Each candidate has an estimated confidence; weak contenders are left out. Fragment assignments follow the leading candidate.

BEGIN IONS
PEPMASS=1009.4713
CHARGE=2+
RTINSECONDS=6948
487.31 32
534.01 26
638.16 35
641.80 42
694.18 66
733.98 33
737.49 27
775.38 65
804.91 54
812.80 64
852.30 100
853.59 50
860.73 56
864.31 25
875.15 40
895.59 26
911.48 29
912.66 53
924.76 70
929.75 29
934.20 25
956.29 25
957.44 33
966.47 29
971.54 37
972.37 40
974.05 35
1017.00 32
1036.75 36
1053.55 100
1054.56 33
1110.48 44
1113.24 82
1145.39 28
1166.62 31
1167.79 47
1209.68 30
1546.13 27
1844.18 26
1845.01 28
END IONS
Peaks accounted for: y5 694.18, y7 852.30, y9 1036.75, b10 911.48, b12 1053.55, b13 1166.62, b12 iso1 1054.56
Proposed peptide: [+42.0106]-AADPAADSVAAAISAAM[+15.9949]DWR
Confidence: 90%
Not ruled out: none close
Modifications: acetylation on the N-terminus and oxidation on M17; Chemical formula: C85H132N24O31S; Calculated monoisotopic mass: 2016.9211 Da; Precursor mass error: +3.4 ppm; Explained intensity: 23%; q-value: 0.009

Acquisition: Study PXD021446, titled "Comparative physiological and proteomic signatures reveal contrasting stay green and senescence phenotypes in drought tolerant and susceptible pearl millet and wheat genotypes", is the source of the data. Species in the dataset: Triticum aestivum and [Pennisetum] glaucum subsp. monodii. Recorded for this sample: extract: total protein, SDS-PAGE pre-fractionated, in-gel tryptic digest. Proteins were proteolysed with trypsin. MS2 spectra: CID, acquired on LTQ Orbitrap Elite. The fragment scans are low resolution (about ±0.5 m/z).